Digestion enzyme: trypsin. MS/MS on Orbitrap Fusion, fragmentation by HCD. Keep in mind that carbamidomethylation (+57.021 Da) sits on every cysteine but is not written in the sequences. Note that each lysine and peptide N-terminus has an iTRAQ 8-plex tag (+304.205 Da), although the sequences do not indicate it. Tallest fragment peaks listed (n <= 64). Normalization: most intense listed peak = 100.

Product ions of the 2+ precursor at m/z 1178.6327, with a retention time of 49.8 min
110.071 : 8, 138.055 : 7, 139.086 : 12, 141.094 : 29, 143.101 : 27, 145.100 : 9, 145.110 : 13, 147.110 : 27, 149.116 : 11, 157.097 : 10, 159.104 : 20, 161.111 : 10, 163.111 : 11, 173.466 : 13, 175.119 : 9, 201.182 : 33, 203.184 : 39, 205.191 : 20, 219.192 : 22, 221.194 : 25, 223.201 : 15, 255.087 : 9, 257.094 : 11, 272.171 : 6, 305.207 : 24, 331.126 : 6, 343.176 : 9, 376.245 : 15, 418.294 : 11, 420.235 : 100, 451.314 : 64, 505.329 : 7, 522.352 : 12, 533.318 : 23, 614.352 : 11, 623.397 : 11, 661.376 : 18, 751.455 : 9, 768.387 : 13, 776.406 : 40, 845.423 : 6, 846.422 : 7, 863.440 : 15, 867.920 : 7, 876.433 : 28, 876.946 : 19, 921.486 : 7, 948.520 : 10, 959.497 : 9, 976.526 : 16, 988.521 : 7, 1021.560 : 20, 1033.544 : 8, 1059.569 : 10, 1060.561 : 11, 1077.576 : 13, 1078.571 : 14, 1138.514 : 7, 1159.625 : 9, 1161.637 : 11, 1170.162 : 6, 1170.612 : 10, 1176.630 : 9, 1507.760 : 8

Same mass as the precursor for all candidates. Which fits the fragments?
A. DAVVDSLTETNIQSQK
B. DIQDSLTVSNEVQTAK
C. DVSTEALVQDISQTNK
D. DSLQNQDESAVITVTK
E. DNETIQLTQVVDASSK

Answer B: DIQDSLTVSNEVQTAK.

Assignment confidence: firm, 99%
Marked peaks:
m/z 305.21: intact tag
m/z 420.24: b1+
m/z 451.31: y1+
m/z 505.33: a2+
m/z 522.35: y2+
m/z 533.32: b2+
m/z 623.40: y3+
m/z 661.38: b3+
m/z 751.46: y4+
m/z 776.41: b4+
m/z 845.42: b5-H2O+
m/z 863.44: b5+
m/z 948.52: a6+
m/z 959.50: b6-NH3+
m/z 976.53: b6+
m/z 1176.63: b8+